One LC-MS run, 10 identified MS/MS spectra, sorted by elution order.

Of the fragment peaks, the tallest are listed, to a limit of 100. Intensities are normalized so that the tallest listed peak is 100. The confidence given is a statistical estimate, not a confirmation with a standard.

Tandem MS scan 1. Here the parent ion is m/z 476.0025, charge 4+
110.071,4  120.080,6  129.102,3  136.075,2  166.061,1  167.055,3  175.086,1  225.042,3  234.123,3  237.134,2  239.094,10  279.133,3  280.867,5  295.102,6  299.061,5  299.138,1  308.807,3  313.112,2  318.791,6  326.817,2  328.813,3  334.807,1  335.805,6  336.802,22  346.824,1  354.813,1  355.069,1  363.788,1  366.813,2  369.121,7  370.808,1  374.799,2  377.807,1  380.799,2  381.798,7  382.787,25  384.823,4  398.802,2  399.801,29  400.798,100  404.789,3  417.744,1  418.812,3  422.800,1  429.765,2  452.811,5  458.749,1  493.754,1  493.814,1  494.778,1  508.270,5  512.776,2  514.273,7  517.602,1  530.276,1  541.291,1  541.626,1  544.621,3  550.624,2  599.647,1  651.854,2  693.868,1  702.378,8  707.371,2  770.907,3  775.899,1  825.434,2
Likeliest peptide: NFVHTNLRKNNRQPY (90%)
Formula: C83H129N29O23 | Mass error: -0.4 ppm | Intensity explained: 11% | Protein's organism: Homo sapiens | Neutral mass: 1899.981 Da | Order not shown by the fragments: N1-V3, N6-Q13, P14-Y15
Assignments:
* 279.133 = y_2
* 651.854 = y_10++
* 702.378 = y_11++
* 770.907 = y_12++
* 514.273 = y_12+++
* 541.626 = b_13+++
* 693.868 = y_11-NH3++
* 234.123 = a_2
* 110.071 = imm(H)
* 120.080 = imm(F)
* 136.075 = imm(Y)

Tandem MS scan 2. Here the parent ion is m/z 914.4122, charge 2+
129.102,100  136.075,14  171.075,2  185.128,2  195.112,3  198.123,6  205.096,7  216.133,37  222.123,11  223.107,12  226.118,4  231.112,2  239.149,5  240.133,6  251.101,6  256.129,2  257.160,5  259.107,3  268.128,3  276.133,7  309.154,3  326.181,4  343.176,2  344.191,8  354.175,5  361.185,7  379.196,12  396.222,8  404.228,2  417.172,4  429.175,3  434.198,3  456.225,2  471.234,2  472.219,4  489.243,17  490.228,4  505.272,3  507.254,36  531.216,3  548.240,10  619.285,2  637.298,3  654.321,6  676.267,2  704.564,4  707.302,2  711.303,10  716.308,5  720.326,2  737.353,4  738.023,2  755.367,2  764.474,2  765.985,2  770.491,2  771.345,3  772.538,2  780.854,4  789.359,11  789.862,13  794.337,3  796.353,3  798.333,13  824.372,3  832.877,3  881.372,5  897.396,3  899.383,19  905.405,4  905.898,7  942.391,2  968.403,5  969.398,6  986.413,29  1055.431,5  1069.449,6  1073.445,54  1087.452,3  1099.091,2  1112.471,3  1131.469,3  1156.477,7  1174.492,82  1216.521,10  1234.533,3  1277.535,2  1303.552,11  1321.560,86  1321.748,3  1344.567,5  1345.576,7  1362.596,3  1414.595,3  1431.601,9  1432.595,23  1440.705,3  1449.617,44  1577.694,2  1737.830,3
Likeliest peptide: YSKQFTSSTSYNRGDS (99%)
Formula: C77H114N22O30 | Mass error: +1.5 ppm | Intensity explained: 71% | Protein's organism: Homo sapiens | Neutral mass: 1826.810 Da | Order not shown by the fragments: R13-S16
Assignments:
* 434.198 = y_4
* 548.240 = y_5
* 711.303 = y_6
* 798.333 = y_7
* 899.383 = y_8
* 986.413 = y_9
* 1073.445 = y_10
* 1174.492 = y_11
* 1321.560 = y_12
* 1449.617 = y_13
* 789.359 = y_14++
* 832.877 = y_15++
* 251.101 = b_2
* 379.196 = b_3
* 507.254 = b_4
* 654.321 = b_5
* 755.367 = b_6
* 417.172 = y_4-NH3
* 531.216 = y_5-NH3
* 881.372 = y_8-H2O
* 968.403 = y_9-H2O
* 1055.431 = y_10-H2O
* 1156.477 = y_11-H2O
* 1303.552 = y_12-H2O
* 1431.601 = y_13-H2O
* 1432.595 = y_13-NH3
* 716.308 = y_13-H2O++
* 780.854 = y_14-NH3++
* 361.185 = b_3-H2O
* 489.243 = b_4-H2O
* 490.228 = b_4-NH3
* 637.298 = b_5-NH3
* 737.353 = b_6-H2O
* 223.107 = a_2
* 905.405 = parent-H2O++
* 905.898 = parent-NH3++
* 198.123 = int SK-H2O
* 216.133 = int SK
* 257.160 = int KQ
* 276.133 = int QF
* 326.181 = int SKQ-H2O
* 344.191 = int SKQ
* 404.228 = int KQF
* 505.272 = int KQFT
* 136.075 = imm(Y)
* 789.862 = y_14++ isotope
* 969.398 = y_9-H2O isotope

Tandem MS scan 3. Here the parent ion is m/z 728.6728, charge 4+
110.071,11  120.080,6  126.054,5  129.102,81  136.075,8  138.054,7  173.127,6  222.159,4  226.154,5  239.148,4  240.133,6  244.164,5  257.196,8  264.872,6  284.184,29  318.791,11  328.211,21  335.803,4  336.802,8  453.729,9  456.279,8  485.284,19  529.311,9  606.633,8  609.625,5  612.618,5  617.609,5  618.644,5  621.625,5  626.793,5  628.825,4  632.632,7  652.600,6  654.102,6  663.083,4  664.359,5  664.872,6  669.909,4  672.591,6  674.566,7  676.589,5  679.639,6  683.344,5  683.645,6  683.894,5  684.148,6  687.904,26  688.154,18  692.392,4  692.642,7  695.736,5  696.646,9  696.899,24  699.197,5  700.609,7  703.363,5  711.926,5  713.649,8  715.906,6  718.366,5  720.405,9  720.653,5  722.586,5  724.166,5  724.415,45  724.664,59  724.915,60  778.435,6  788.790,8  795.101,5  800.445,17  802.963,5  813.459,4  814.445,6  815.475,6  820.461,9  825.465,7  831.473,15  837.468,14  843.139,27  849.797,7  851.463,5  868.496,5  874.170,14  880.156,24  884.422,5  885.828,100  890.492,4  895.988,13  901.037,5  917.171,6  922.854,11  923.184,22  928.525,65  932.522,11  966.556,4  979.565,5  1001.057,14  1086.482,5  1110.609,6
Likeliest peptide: KKQKQNRPIPQWIRMKTGNKIRY (90%)
Formula: C130H219N43O31S | Mass error: +0.6 ppm | Intensity explained: 48% | Neutral mass: 2910.662 Da | Order not shown by the fragments: Q5-R7, P8-I9, P10-R14, T17-N19, K20-Y23
Assignments:
* 851.463 = y_7
* 979.565 = y_8
* 1110.609 = y_9
* 895.988 = y_14++
* 1001.057 = y_16++
* 800.445 = y_19+++
* 843.139 = y_20+++
* 885.828 = y_21+++
* 928.525 = y_22+++
* 696.646 = y_22++++
* 257.196 = b_2
* 129.102 = b_2++
* 456.279 = b_7++
* 778.435 = b_19+++
* 724.166 = parent-H2O++++
* 724.415 = parent-NH3++++
* 136.075 = imm(Y)
* 696.899 = y_22++++ isotope
* 724.664 = parent-NH3++++ isotope
* 724.915 = parent-NH3++++ 2nd isotope

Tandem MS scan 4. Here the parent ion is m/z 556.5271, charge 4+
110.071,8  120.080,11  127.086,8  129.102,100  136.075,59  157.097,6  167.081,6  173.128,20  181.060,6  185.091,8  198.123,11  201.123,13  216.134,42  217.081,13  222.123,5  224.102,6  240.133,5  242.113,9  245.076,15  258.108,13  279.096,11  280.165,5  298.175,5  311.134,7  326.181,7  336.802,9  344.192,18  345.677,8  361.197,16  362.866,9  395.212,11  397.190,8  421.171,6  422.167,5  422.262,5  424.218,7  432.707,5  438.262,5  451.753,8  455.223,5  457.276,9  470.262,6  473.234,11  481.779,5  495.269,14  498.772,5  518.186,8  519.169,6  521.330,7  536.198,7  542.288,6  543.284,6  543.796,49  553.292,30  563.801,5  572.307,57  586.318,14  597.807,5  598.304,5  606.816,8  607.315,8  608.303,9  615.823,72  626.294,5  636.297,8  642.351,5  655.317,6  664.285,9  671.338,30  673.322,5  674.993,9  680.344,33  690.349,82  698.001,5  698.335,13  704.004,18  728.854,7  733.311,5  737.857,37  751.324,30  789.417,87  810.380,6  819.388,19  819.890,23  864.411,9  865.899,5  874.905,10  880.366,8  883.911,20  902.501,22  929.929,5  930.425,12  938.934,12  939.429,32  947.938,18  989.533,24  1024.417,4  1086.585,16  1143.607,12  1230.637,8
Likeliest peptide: ISKQEYDESGPSIVHRKCF (99%)
Formula: C97H151N27O31S | Mass error: +0.1 ppm | Intensity explained: 76% | Neutral mass: 2222.079 Da | Order not shown by the fragments: K17-F19
Assignments:
* 397.190 = y_3
* 553.292 = y_4
* 690.349 = y_5
* 345.677 = y_5++
* 789.417 = y_6
* 395.212 = y_6++
* 902.501 = y_7
* 451.753 = y_7++
* 989.533 = y_8
* 495.269 = y_8++
* 1086.585 = y_9
* 543.796 = y_9++
* 362.866 = y_9+++
* 1143.607 = y_10
* 572.307 = y_10++
* 1230.637 = y_11
* 615.823 = y_11++
* 680.344 = y_12++
* 737.857 = y_13++
* 819.388 = y_14++
* 883.911 = y_15++
* 947.938 = y_16++
* 674.993 = y_17+++
* 704.004 = y_18+++
* 201.123 = b_2
* 457.276 = b_4
* 586.318 = b_5
* 864.411 = b_7
* 432.707 = b_7++
* 673.322 = y_5-NH3
* 606.816 = y_11-H2O++
* 607.315 = y_11-NH3++
* 671.338 = y_12-H2O++
* 728.854 = y_13-H2O++
* 810.380 = y_14-H2O++
* 874.905 = y_15-H2O++
* 938.934 = y_16-H2O++
* 939.429 = y_16-NH3++
* 173.128 = a_2
* 157.097 = int PS-CO
* 167.081 = int PS-H2O
* 185.091 = int PS
* 198.123 = int SK-H2O
* 216.134 = int SK
* 217.081 = int ES
* 224.102 = int SGP-H2O
* 242.113 = int SGP
* 245.076 = int DE
* 258.108 = int QE
* 279.096 = int YD
* 280.165 = int PSI-H2O
* 298.175 = int PSI
* 326.181 = int SKQ-H2O
* 344.192 = int SKQ
* 421.171 = int QEY
* 422.262 = int HRK
* 473.234 = int SKQE
* 521.330 = int VHRK
* 536.198 = int QEYD
* 110.071 = imm(H)
* 120.080 = imm(F)
* 136.075 = imm(Y)
* 819.890 = y_14++ isotope

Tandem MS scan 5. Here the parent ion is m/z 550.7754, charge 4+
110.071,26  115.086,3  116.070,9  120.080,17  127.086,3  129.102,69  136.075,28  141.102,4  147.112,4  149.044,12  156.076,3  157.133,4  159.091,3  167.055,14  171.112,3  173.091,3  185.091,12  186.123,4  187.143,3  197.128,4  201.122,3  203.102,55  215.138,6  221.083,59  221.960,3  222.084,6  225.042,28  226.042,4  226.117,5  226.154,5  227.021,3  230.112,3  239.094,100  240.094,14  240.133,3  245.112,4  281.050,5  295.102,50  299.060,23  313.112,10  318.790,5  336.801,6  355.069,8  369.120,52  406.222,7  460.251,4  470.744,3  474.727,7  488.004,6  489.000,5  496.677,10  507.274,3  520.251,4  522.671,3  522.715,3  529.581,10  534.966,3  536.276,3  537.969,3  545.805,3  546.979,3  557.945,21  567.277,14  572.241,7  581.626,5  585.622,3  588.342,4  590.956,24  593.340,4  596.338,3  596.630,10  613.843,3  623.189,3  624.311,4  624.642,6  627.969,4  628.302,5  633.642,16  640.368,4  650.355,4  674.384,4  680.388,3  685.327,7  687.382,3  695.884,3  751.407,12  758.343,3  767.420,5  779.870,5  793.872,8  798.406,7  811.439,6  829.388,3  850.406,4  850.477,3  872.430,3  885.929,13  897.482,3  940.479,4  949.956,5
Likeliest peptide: NTRKPVDEYKDCHLAQVPS (90%)
Formula: C94H150N28O31S | Mass error: -0.8 ppm | Intensity explained: 25% | Protein's organism: Homo sapiens | Neutral mass: 2199.072 Da | Order not shown by the fragments: N1-D7, Y9-C12, P18-S19
Assignments:
* 203.102 = y_2
* 751.407 = y_7
* 811.439 = b_7
* 406.222 = b_7++
* 940.479 = b_8
* 470.744 = b_8++
* 793.872 = b_13++
* 529.581 = b_13+++
* 850.406 = b_14++
* 567.277 = b_14+++
* 885.929 = b_15++
* 590.956 = b_15+++
* 949.956 = b_16++
* 633.642 = b_16+++
* 185.091 = y_2-H2O
* 596.338 = y_6-H2O
* 110.071 = imm(H)
* 136.075 = imm(Y)

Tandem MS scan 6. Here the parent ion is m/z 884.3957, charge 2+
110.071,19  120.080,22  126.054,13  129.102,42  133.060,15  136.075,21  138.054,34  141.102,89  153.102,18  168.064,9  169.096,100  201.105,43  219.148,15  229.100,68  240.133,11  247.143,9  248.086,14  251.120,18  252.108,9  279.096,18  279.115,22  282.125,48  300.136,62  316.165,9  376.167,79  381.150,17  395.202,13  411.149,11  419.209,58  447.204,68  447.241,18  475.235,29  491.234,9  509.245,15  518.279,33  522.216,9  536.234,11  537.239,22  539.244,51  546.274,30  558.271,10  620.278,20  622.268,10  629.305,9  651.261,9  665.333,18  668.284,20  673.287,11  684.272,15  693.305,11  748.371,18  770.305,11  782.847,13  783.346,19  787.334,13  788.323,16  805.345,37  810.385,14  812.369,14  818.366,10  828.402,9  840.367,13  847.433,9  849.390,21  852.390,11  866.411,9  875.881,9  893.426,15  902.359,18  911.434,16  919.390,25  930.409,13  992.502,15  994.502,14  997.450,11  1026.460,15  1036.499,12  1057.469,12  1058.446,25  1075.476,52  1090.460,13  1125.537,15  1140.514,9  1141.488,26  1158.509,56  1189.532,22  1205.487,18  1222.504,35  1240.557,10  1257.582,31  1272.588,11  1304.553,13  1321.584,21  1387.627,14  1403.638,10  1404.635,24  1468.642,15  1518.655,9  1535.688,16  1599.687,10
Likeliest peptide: APMFVM[Oxidation]GVNHEKYDN (99%)
Formula: C77H114N20O24S2 | Mass error: +0.7 ppm | Intensity explained: 71% | Protein's organism: Homo sapiens | Neutral mass: 1766.777 Da | Order not shown by the fragments: A1-P2, G7-V8
Assignments:
* 133.060 = y_1
* 248.086 = y_2
* 411.149 = y_3
* 539.244 = y_4
* 668.284 = y_5
* 805.345 = y_6
* 919.390 = y_7
* 1075.476 = y_9
* 1222.504 = y_10
* 1321.584 = y_11
* 1468.642 = y_12
* 1599.687 = y_13
* 169.096 = b_2
* 300.136 = b_3
* 447.204 = b_4
* 546.274 = b_5
* 693.305 = b_6
* 849.390 = b_8
* 818.366 = b_14++
* 522.216 = y_4-NH3
* 651.261 = y_5-NH3
* 787.334 = y_6-H2O
* 788.323 = y_6-NH3
* 902.359 = y_7-NH3
* 1057.469 = y_9-H2O
* 1058.446 = y_9-NH3
* 1158.509 = y_10-CH4SO
* 1205.487 = y_10-NH3
* 1257.582 = y_11-CH4SO
* 1304.553 = y_11-NH3
* 1535.688 = y_13-CH4SO
* 840.367 = y_14-NH3++
* 282.125 = b_3-H2O
* 629.305 = b_6-CH4SO
* 1036.499 = b_10-CH4SO
* 141.102 = a_2
* 419.209 = a_4
* 518.279 = a_5
* 852.390 = parent-CH4SO++
* 875.881 = parent-NH3++
* 201.105 = int PM-CO
* 219.148 = int FV-CO
* 229.100 = int PM
* 247.143 = int FV
* 251.120 = int MF-CO
* 252.108 = int NH
* 279.096 = int YD
* 279.115 = int MF
* 376.167 = int PMF
* 381.150 = int NHE
* 395.202 = int HEK
* 475.235 = int PMFV
* 509.245 = int NHEK
* 536.234 = int EKYD
* 622.268 = int PMFVM[Oxidation]
* 110.071 = imm(H)
* 120.080 = imm(F)
* 136.075 = imm(Y)

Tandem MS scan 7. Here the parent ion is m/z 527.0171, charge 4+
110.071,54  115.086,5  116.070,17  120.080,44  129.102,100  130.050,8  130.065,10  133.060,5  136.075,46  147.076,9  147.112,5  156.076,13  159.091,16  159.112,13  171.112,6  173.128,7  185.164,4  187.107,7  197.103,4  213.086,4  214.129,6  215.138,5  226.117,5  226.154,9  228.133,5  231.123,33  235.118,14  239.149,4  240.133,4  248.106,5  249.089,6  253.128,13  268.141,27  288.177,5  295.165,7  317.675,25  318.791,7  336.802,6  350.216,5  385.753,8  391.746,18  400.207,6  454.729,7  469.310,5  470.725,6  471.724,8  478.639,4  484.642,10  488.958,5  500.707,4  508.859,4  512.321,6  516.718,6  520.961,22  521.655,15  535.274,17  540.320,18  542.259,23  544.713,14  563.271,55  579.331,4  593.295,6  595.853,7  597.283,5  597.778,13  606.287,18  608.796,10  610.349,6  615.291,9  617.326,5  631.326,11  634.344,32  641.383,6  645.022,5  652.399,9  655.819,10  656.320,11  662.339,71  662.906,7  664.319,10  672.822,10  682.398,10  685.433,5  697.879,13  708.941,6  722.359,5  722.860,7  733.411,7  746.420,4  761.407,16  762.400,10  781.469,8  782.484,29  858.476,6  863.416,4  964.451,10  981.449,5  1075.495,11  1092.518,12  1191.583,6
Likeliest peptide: GRWYVVQTNYDRWKHP (99%)
Formula: C98H137N29O24 | Mass error: +0.1 ppm | Intensity explained: 32% | Protein's organism: Homo sapiens | Neutral mass: 2104.039 Da | Order not shown by the fragments: G1-R2, T8-K14
Assignments:
* 116.070 = y_1
* 253.128 = y_2
* 608.796 = y_9++
* 672.822 = y_10++
* 722.359 = y_11++
* 214.129 = b_2
* 400.207 = b_3
* 563.271 = b_4
* 662.339 = b_5
* 761.407 = b_6
* 235.118 = y_2-H2O
* 197.103 = b_2-NH3
* 535.274 = a_4
* 634.344 = a_5
* 733.411 = a_6
* 110.071 = imm(H)
* 136.075 = imm(Y)
* 159.091 = imm(W)
* 722.860 = y_11++ isotope

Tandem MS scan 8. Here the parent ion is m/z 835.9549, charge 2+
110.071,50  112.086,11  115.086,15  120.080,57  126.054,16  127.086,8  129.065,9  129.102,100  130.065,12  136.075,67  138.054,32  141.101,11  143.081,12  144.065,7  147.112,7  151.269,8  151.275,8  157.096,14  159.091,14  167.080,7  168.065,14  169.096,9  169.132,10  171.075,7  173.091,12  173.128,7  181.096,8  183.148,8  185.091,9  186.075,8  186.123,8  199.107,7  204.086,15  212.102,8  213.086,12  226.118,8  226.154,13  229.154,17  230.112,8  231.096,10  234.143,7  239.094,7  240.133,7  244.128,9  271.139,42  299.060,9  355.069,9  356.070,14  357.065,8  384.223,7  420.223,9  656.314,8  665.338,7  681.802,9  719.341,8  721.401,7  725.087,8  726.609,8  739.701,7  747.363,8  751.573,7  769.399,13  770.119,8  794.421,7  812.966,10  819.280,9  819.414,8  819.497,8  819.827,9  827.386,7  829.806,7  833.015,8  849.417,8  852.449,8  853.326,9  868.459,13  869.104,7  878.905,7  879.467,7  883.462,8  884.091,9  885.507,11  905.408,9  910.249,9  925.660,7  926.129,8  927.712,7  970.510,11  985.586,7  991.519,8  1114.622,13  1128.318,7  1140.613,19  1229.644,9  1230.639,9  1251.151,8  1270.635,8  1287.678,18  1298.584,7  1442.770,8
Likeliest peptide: AAQIFGLSNHLVWSK (99%)
Formula: C78H119N21O20 | Mass error: +0.7 ppm | Intensity explained: 30% | Protein's organism: Homo sapiens | Neutral mass: 1669.895 Da | Order not shown by the fragments: G6-L7, S8-V12
Assignments:
* 147.112 = y_1
* 234.143 = y_2
* 420.223 = y_3
* 970.510 = y_8
* 1140.613 = y_10
* 1287.678 = y_11
* 143.081 = b_2
* 271.139 = b_3
* 384.223 = b_4
* 129.102 = y_1-H2O
* 115.086 = a_2
* 110.071 = imm(H)
* 120.080 = imm(F)
* 159.091 = imm(W)

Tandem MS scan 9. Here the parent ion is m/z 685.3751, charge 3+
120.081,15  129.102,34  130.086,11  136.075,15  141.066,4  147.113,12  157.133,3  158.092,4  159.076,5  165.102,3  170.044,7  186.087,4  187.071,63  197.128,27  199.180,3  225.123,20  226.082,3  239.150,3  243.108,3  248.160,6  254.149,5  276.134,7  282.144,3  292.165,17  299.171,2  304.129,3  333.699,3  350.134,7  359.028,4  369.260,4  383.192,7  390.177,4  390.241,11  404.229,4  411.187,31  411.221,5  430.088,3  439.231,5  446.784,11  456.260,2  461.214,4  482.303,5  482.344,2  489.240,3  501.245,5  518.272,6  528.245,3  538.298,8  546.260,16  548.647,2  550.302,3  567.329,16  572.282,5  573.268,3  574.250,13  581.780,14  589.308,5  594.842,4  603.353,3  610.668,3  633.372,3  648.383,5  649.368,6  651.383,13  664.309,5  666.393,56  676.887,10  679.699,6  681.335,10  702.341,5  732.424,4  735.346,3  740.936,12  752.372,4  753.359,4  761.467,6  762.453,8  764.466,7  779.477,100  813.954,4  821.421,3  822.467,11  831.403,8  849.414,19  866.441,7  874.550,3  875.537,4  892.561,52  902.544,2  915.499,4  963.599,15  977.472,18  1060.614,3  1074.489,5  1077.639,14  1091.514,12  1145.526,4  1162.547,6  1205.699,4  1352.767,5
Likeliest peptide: [Gln->pyro-Glu]-QLGEYKFQNALLVRYTK (99%)
Formula: C96H148N24O26 | Mass error: +1.9 ppm | Intensity explained: 87% | Protein's organism: Homo sapiens | Neutral mass: 2053.103 Da | Order not shown by the fragments: Q1-L2
Assignments:
* 147.113 = y_1
* 248.160 = y_2
* 411.221 = y_3
* 567.329 = y_4
* 666.393 = y_5
* 333.699 = y_5++
* 779.477 = y_6
* 390.241 = y_6++
* 892.561 = y_7
* 446.784 = y_7++
* 963.599 = y_8
* 482.303 = y_8++
* 1077.639 = y_9
* 1205.699 = y_10
* 603.353 = y_10++
* 1352.767 = y_11
* 676.887 = y_11++
* 740.936 = y_12++
* 822.467 = y_13++
* 915.499 = y_15++
* 610.668 = y_15+++
* 225.123 = b_2
* 282.144 = b_3
* 411.187 = b_4
* 574.250 = b_5
* 702.341 = b_6
* 849.414 = b_7
* 977.472 = b_8
* 489.240 = b_8++
* 1091.514 = b_9
* 546.260 = b_9++
* 1162.547 = b_10
* 581.780 = b_10++
* 129.102 = y_1-H2O
* 130.086 = y_1-NH3
* 550.302 = y_4-NH3
* 648.383 = y_5-H2O
* 649.368 = y_5-NH3
* 761.467 = y_6-H2O
* 762.453 = y_6-NH3
* 874.550 = y_7-H2O
* 875.537 = y_7-NH3
* 1060.614 = y_9-NH3
* 594.842 = y_10-NH3++
* 732.424 = y_12-NH3++
* 813.954 = y_13-NH3++
* 831.403 = b_7-H2O
* 1074.489 = b_9-NH3
* 1145.526 = b_10-NH3
* 573.268 = b_10-NH3++
* 197.128 = a_2
* 254.149 = a_3
* 383.192 = a_4
* 821.421 = a_7
* 679.699 = parent-NH3+++
* 158.092 = int NA-CO
* 159.076 = int GE-CO
* 186.087 = int NA
* 187.071 = int GE
* 243.108 = int QN
* 276.134 = int FQ
* 292.165 = int YK
* 299.171 = int NAL
* 350.134 = int GEY
* 369.260 = int LVR
* 390.177 = int FQN
* 404.229 = int KFQ
* 439.231 = int YKF
* 461.214 = int FQNA
* 482.344 = int LLVR
* 518.272 = int KFQN
* 120.081 = imm(F)
* 136.075 = imm(Y)

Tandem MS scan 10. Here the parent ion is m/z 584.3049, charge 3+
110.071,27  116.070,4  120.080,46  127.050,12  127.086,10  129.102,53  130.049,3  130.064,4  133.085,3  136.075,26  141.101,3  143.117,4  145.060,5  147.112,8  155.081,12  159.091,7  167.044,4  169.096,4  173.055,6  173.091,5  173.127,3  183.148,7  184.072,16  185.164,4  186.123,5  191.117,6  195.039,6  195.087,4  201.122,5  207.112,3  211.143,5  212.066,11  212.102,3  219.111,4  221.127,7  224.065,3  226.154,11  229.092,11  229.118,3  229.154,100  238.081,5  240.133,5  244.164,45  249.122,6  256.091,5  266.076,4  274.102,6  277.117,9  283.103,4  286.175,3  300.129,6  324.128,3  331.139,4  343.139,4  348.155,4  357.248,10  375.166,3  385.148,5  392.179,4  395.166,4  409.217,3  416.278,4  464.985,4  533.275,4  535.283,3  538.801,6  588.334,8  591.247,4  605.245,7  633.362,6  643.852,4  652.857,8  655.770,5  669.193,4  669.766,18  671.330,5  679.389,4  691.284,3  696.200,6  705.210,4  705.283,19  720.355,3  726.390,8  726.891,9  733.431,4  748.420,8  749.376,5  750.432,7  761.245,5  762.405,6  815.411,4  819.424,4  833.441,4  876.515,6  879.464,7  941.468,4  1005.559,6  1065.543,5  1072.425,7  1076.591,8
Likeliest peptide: NNAFEVAEKYLDIPK (99%)
Formula: C80H123N19O25 | Mass error: -0.5 ppm | Intensity explained: 37% | Protein's organism: Homo sapiens | Neutral mass: 1749.893 Da | Order not shown by the fragments: Y10-D12
Assignments:
* 147.112 = y_1
* 244.164 = y_2
* 357.248 = y_3
* 748.420 = y_6
* 876.515 = y_7
* 1005.559 = y_8
* 1076.591 = y_9
* 538.801 = y_9++
* 588.334 = y_10++
* 652.857 = y_11++
* 726.390 = y_12++
* 229.092 = b_2
* 300.129 = b_3
* 129.102 = y_1-H2O
* 226.154 = y_2-H2O
* 643.852 = y_11-H2O++
* 212.066 = b_2-NH3
* 283.103 = b_3-NH3
* 348.155 = int AFE
* 392.179 = int YLD
* 120.080 = imm(F)
* 136.075 = imm(Y)
* 726.891 = y_12++ isotope

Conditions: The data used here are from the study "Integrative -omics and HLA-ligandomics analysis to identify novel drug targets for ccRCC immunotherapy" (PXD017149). The analysed material came from Homo sapiens. Conditions of this sample: material: tumor tissue; clinical group: clear cell renal cell carcinoma; extract: HLA class II peptides (Tü39 and L243 immunoprecipitation). The peptides were measured without protease digestion. MS/MS on LTQ Orbitrap, fragmentation by HCD.